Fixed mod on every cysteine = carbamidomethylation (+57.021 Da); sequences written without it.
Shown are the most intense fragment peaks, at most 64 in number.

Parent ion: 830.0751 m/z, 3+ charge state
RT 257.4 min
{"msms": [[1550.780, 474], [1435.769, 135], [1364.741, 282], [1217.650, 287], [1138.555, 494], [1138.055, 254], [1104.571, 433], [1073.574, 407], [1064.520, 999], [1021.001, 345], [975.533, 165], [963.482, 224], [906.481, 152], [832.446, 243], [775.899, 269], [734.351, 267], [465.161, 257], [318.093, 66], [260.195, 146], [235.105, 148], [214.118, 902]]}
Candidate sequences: {"GGVFSDDFIDAFIELKSEEEIK": "99%"}
Mods: none; Elemental formula: C113H170N24O39; Share of listed intensity explained: 92%; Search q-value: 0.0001; Protein match: Glutamine synthetase (glnA, Q88CY3); Protein's organism: Pseudomonas putida; Measured neutral mass: 2487.203 Da
Annotated peaks:
260.195: y2
734.351: y6
975.533: y8
1104.571: y9
1217.650: y10
1364.741: y11
1435.769: y12
1550.780: y13
775.899: y13^2
832.446: y14^2
963.482: y16^2
1021.001: y17^2
1064.520: y18^2
1138.055: y19^2
214.118: b3
235.105: internal FS
318.093: internal SDD
465.161: internal FSDD
1138.555: y19^2 M+1

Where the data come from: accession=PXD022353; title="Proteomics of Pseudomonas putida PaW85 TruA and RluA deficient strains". Organism: Pseudomonas putida KT2440. Sample conditions: strain: PaW85 (KT2440 isogenic); material: whole cells; genotype: truA deletion; medium: M9 glucose + casamino acids; time: mid-log phase. Digestion of the proteins employed trypsin. Run on LTQ Orbitrap XL.